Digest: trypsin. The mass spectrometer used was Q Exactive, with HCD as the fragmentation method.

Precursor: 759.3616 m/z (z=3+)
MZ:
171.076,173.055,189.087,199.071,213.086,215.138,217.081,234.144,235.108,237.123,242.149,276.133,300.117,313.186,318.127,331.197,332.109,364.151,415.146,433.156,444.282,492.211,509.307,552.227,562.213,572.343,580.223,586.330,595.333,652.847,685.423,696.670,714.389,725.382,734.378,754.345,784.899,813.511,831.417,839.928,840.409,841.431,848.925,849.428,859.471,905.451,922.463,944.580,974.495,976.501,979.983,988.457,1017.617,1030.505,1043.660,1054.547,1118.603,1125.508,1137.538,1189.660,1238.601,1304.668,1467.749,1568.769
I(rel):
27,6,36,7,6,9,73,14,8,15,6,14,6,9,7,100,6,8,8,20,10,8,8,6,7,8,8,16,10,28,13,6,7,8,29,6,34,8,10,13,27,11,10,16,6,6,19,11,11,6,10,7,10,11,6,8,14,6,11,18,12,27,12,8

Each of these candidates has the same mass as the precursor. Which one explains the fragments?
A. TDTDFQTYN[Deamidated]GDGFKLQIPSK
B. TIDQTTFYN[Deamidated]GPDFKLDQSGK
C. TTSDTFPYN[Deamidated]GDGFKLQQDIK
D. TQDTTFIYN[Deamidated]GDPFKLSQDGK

A - TDTDFQTYN[Deamidated]GDGFKLQIPSK.

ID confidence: 0.99
Ion assignments:
173.055  internal-N[Deamidated]G
189.087  a2
199.071  b2-H2O
217.081  b2
234.144  y2
242.149  internal-LQ
276.133  internal-FQ
300.117  b3-H2O
313.186  y3-H2O
318.127  b3
331.197  y3
332.109  internal-DTD
364.151  internal-TDF
415.146  b4-H2O
433.156  b4
444.282  y4
492.211  internal-TDFQ
509.307  y9++
552.227  a5
562.213  b5-H2O
572.343  y5
580.223  b5
586.330  y11-H2O++
595.333  y11++
652.847  y12++
685.423  y6
725.382  y13-H2O++
734.378  y13++
784.899  y14++
813.511  y7
839.928  y15-H2O++
840.409  y15-NH3++
848.925  y15++
849.428  y15++ 13C
922.463  y16++
979.983  y17++
1017.617  y9
1030.505  y18++
1189.660  y11
1304.668  y12
1467.749  y13
1568.769  y14